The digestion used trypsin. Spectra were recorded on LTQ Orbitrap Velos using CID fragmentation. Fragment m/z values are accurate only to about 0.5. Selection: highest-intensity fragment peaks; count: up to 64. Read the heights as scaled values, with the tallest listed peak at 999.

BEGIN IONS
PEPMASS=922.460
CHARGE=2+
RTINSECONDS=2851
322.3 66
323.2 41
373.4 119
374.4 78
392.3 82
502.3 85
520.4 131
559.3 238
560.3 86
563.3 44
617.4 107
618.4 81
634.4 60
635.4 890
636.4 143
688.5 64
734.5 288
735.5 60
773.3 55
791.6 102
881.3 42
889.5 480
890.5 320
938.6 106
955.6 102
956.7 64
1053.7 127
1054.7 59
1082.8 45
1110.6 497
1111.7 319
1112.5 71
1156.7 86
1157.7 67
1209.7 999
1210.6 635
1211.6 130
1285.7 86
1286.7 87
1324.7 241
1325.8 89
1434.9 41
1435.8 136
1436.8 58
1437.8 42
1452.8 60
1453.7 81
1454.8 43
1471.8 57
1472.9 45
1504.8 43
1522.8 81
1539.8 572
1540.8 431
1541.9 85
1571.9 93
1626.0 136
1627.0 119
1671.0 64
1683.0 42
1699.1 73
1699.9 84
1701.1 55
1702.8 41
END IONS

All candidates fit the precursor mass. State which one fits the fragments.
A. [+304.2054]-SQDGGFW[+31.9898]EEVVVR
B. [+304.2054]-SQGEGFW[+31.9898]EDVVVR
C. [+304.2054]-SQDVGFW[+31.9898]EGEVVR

Answer C: [+304.2054]-SQDVGFW[+31.9898]EGEVVR. Ion matches (b and y): 8 for A, 7 for B and 18 for C.

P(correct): 90%
Assignments:
373.4  y3
559.3  y5
688.5  y6
1053.7  y8
1110.6  y9
1209.7  y10
1324.7  y11
1452.8  y12
392.3  b1
520.4  b2
635.4  b3
734.5  b4
791.6  b5
938.6  b6
1156.7  b7
1285.7  b8
1471.8  b10
889.5  y7-NH3
1435.8  y12-NH3
617.4  b3-H2O
1453.7  b10-H2O
502.3  y4 or b2-H2O
560.3  y5 isotope
636.4  b3 isotope
735.5  b4 isotope
890.5  y7-NH3 isotope
1054.7  y8 isotope
1111.7  y9 isotope
1157.7  b7 isotope
1210.6  y10 isotope
1286.7  b8 isotope
1325.8  y11 isotope
1436.8  y12-NH3 isotope
1472.9  b10 isotope